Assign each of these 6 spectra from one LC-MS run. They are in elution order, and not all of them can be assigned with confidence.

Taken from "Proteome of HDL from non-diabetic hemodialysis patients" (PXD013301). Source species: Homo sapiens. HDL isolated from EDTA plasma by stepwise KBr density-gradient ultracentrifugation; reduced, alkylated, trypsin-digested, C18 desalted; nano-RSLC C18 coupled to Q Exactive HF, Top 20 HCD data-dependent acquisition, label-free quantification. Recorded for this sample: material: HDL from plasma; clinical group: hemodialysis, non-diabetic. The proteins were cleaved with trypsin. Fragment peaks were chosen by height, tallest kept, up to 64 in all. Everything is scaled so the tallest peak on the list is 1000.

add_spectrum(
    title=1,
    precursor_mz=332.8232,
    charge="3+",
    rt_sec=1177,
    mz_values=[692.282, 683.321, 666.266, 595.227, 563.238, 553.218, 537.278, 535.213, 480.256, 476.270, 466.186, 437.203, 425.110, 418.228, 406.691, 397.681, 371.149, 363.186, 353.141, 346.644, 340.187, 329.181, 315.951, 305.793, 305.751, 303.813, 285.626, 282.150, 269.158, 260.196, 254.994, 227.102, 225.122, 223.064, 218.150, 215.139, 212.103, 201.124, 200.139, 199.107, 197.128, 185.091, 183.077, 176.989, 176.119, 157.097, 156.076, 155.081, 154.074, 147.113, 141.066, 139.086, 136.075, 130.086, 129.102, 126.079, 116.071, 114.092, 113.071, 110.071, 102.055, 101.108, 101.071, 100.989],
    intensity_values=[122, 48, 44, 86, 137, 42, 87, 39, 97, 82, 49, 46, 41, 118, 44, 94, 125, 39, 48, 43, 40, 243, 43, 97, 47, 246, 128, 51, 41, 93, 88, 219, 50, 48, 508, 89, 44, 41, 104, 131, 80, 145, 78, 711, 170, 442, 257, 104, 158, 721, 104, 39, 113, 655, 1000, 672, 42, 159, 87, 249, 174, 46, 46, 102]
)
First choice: SPELQAEAK with an aluminium ion in place of three protons (+23.958 Da); the site is not settled
Certainty: fairly confident
Protein: Apolipoprotein A-II (APOA2, P02652) | Observed mass: 995.448 Da
Annotation: y1-H2O+ = 129.102, y1+ = 147.113, y1-NH3+ = 130.086, y2+ = 218.150, a2+ = 157.097, y8+++ = 303.813, imm E = 102.055, b2+ = 185.091, y5++ = 285.626, y3+ = 371.149, int PELQAE(+23.96) = 692.282, y2-H2O+ = 200.139, y7-H2O++ = 397.681, int LQAE(+23.96) = 466.186, y6+ = 683.321, y3-H2O+ = 353.141, imm Q = 101.071, imm K = 101.108, y7++ = 406.691, y5-NH3+ = 553.218, y2-NH3+ = 201.124, int PEL = 340.187

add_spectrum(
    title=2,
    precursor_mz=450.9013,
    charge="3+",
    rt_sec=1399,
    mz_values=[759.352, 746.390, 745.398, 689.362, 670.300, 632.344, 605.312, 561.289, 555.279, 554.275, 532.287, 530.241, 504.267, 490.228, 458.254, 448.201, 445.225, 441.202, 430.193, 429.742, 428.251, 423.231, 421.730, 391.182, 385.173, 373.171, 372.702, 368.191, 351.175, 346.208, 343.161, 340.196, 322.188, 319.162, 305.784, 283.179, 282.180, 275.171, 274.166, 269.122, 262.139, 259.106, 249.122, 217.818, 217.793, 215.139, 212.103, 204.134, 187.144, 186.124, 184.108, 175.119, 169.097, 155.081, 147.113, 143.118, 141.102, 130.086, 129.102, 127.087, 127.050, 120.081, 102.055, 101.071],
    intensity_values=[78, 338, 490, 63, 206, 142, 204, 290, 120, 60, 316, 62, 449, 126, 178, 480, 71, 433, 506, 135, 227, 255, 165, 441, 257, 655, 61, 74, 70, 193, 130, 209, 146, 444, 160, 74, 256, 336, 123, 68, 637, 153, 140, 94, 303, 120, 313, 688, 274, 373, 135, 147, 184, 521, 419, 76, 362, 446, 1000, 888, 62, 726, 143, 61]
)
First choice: (+57.02)-LKEFGNTLEDK
Certainty: tentative
Next best: LK(+57.02)EFGNTLEDK - doubtful
Observed mass: 1349.682 Da
Annotation under the best match: y1-H2O+ = 129.102, imm F = 120.081, y3-H2O+ = 373.171, y2+ = 262.139, y4+ = 504.267, y1-NH3+ = 130.086, y3+ = 391.182, y1+ = 147.113, b2-H2O++ = 141.102, b6+ = 746.390, b2-NH3+ = 282.180, b3+ = 428.251, y5+ = 605.312, imm E = 102.055, b5+ = 632.344, y7-NH3+ = 759.352, a1+ = 143.118, precursor-NH3+++ = 445.225, y6-H2O++ = 351.175

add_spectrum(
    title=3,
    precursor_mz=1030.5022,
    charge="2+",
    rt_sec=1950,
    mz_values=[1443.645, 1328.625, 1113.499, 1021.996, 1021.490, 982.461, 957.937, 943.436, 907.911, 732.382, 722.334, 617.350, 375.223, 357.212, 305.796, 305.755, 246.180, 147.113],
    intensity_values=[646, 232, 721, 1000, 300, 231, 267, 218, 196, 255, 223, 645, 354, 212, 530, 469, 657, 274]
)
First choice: ETASLRQ(+0.98)EM(+15.99)HKDLEEVK
Certainty: doubtful
Observed mass: 2058.990 Da
Annotation: precursor-NH3++ = 1021.996, y2+ = 246.180, b12+ = 1443.645, y5+ = 617.350, y3+ = 375.223, precursor-H2O++ = 1021.490, y1+ = 147.113, y6+ = 732.382, b11+ = 1328.625, b12++ = 722.334, y3-H2O+ = 357.212, b15++ = 907.911

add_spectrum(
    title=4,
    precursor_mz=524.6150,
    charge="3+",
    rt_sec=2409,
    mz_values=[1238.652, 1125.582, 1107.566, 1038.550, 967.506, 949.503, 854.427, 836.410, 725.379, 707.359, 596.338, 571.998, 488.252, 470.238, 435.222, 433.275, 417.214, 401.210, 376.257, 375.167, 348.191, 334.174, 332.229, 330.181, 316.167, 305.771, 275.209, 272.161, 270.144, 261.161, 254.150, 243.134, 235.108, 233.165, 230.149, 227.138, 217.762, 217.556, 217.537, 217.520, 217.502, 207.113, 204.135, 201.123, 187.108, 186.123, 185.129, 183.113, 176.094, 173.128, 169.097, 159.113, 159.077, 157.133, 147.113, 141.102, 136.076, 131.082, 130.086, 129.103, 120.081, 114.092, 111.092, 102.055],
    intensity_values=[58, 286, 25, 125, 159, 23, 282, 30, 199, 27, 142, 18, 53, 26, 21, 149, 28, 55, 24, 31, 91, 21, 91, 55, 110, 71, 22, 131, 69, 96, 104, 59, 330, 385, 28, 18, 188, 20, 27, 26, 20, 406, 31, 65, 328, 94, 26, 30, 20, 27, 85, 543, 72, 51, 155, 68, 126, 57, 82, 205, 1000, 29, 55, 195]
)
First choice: VSFLSALEEYTK(+57.02)K
Certainty: leaning
Observed mass: 1570.823 Da
Annotation: imm F = 120.081, a2+ = 159.113, int SF-CO = 207.113, int FL-CO = 233.165, int SF = 235.108, b2+ = 187.108, y9+ = 1125.582, y6+ = 854.427, y1-H2O+ = 129.103, y5+ = 725.379, imm E = 102.055, y7+ = 967.506, y1+ = 147.113, y3+ = 433.275, y4+ = 596.338, int LSA = 272.161, imm Y = 136.076, y8+ = 1038.550, b3-H2O+ = 316.167, int LSA-H2O = 254.150, int FL = 261.161, y2+ = 332.229, int SFL = 348.191, b2-H2O+ = 169.097, y1-NH3+ = 130.086, int SA = 159.077, int LS = 201.123, int LE = 243.134, y10+ = 1238.652, int SA-CO = 131.082, int SFL-H2O = 330.181, int AL-CO = 157.133, int LS-H2O = 183.113, y6-H2O+ = 836.410, int LS-CO = 173.128, y5-H2O+ = 707.359, int AL = 185.129, y9-H2O+ = 1107.566, y7-H2O+ = 949.503, b3+ = 334.174, int SFLS = 435.222

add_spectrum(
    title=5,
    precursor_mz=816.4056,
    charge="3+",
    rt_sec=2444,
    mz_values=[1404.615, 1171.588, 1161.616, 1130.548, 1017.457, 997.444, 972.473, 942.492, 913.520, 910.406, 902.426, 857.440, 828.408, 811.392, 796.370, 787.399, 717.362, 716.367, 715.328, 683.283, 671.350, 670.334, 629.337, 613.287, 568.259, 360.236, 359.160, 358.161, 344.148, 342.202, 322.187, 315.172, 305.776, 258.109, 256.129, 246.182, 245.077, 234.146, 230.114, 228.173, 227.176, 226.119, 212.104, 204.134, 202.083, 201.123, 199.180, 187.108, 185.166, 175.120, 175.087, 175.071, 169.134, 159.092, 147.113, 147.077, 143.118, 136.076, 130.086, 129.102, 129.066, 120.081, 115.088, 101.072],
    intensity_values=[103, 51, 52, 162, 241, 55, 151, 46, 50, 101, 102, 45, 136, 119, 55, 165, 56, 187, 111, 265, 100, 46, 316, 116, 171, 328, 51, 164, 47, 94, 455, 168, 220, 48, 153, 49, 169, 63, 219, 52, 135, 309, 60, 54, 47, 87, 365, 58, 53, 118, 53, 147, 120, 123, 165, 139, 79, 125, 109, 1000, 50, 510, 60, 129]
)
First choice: DKDQEVLLQTFLDDASPGDK(+57.02)R
Certainty: leaning
Observed mass: 2446.195 Da
Annotation: imm F = 120.081, y2+ = 360.236, y5+ = 629.337, b2-H2O+ = 226.119, y9+ = 1017.457, y6+ = 716.367, y5++ = 315.172, y7+ = 787.399, b6++ = 358.161, y10+ = 1130.548, int ASP = 256.129, y17-NH3++ = 972.473, b7+ = 828.408, imm Q = 101.072, b7-NH3+ = 811.392, y1+ = 175.120, b6+ = 715.328, y8+ = 902.426, int EVL = 342.202, b3+ = 359.160, int LDD = 344.148

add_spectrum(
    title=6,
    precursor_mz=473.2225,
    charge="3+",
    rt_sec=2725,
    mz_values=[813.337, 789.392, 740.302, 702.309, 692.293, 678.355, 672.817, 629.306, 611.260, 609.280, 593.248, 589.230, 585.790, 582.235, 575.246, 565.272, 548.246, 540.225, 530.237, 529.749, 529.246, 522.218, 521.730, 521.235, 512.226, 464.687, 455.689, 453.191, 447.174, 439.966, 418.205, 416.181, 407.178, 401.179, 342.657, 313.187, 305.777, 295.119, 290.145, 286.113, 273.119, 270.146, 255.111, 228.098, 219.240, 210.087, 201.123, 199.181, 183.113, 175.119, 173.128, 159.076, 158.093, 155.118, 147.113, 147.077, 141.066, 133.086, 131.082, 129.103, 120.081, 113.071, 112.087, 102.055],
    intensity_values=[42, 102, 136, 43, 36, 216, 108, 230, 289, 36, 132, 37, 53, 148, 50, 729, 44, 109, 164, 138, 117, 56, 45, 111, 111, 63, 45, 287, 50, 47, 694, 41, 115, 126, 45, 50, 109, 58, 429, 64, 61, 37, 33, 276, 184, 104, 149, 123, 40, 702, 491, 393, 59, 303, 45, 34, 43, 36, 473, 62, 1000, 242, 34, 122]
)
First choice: ASSIIDELFQDR with an aluminium ion in place of three protons (+23.958 Da); the site is not settled
Certainty: fairly confident
Protein: Clusterin (CLU, P10909) | Observed mass: 1416.646 Da
Annotation: imm F = 120.081, y4+ = 565.272, y1+ = 175.119, y3+ = 418.205, int SI-CO = 173.128, a2+ = 131.082, y2+ = 290.145, b2+ = 159.076, b3-H2O+ = 228.098, y5+ = 678.355, y8++ = 530.237, int SI = 201.123, b7+ = 740.302, y3-NH3+ = 401.179, y6-H2O++ = 407.178, y8-H2O++ = 521.235, y7-H2O++ = 464.687, y2-NH3+ = 273.119, y1-NH3+ = 158.093, y4-NH3+ = 548.246, b2-H2O+ = 141.066, y6++ = 416.181, int SI-H2O = 183.113, imm R-NH3 = 112.087